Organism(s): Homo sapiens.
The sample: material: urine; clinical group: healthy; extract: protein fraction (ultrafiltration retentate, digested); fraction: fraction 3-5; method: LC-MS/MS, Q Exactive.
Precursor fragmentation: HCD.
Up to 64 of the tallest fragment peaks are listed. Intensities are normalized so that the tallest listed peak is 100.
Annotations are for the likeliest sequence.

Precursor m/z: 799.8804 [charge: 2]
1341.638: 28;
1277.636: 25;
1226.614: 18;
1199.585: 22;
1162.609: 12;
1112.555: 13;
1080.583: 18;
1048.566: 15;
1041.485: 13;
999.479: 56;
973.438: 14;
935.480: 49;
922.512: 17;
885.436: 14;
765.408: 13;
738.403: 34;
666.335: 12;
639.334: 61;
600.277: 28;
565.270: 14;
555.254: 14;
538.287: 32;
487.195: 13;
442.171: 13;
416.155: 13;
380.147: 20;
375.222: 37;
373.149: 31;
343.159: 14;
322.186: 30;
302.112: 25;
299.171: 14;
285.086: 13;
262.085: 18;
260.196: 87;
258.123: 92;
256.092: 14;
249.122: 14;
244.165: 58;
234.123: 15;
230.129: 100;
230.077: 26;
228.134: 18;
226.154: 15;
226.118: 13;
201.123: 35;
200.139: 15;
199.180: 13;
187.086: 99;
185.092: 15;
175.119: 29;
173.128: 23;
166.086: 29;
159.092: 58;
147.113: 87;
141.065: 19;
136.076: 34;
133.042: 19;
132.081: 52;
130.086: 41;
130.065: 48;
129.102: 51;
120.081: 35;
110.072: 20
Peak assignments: y1 +K (147.113) | y2 +I (260.196) | y3 +D (375.222) | y4 +Y (538.287) | y5 +T (639.334) | y6 +V (738.403) | y7 +M(+15.99) (885.436) | y8 +N (999.479) | y9 +L (1112.555) | y10 +N (1226.614) | y11 +D (1341.638) | b2 +AW (258.123) | b3 +D (373.149) | b4 +N (487.195) | b5 +L (600.277) | y1-H2O (129.102) | y1-NH3 (130.086) | y8-CH4SO (935.480) | y9-CH4SO (1048.566) | y10-CH4SO (1162.609) | y11-CH4SO (1277.636) | a2 (230.129) | int. VT-CO (173.128) | int. NL-CO (200.139) | int. VT (201.123) | int. NL (228.134) | int. DN (230.077) | int. NM(+15.99) (262.085) | int. WD (302.112) | int. DNL (343.159) | int. TYD (380.147) | int. WDN (416.155) | Y immonium (136.076) | W immonium (159.092)
Best hit: AWDNLNM(+15.99)VTYDIK
Confidence: confident
PTMs: oxidation on M7; Calculated mass: 1597.7446 Da; Explained intensity: 63%; Species: Homo sapiens; Neutral mass: 1597.746 Da; Order not fixed by the main ion series: A1-W2